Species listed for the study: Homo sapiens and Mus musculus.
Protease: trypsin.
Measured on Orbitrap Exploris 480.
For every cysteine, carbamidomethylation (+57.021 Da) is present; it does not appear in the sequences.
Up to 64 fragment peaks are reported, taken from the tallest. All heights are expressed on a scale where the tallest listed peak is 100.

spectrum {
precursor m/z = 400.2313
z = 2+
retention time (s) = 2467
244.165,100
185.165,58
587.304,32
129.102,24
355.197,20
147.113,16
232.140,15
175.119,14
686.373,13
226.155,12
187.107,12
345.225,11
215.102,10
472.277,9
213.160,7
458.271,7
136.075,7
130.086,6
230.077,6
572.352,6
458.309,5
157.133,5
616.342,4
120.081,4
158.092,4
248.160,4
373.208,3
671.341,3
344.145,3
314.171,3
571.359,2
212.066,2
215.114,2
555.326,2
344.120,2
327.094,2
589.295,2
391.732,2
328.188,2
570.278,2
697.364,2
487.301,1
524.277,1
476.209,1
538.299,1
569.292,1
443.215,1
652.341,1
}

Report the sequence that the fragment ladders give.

Given a precursor m/z of 400.2313 and a charge of 2+, the neutral mass equals 798.448 Da.

y ions: C-terminus first, starting mass water plus a proton (19.018):
y1 147.113: +128.095 = K
y2 244.165: +97.052 = P
y3 373.208: +129.043 = E
y4 472.277: +99.069 = V
y5 587.304: +115.027 = D
y6 686.373: +99.069 = V
From the last y ion to the intact peptide (MH+): 113.08 = L/I

b series, reading in from the N-terminus, initial value a proton (1.007):
b2 213.160: +212.153 = perhaps L/I + V (order unknown)
b3 328.188: +115.028 = D

Answer: the peptide is LVDVEPK, with calculated mass 798.449 Da. The ladders do not distinguish L from I.

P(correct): 99%
Fragment matches:
147.11 → y1
244.17 → y2
373.21 → y3
472.28 → y4
587.30 → y5
686.37 → y6
213.16 → b2
328.19 → b3
129.10 → y1-18
130.09 → y1-17
226.16 → y2-18
355.20 → y3-18
569.29 → y5-18
570.28 → y5-17
185.17 → a2
187.11 → VD-28 internal
215.10 → VD internal
314.17 → VDV internal
344.15 → DVE internal
443.22 → VDVE internal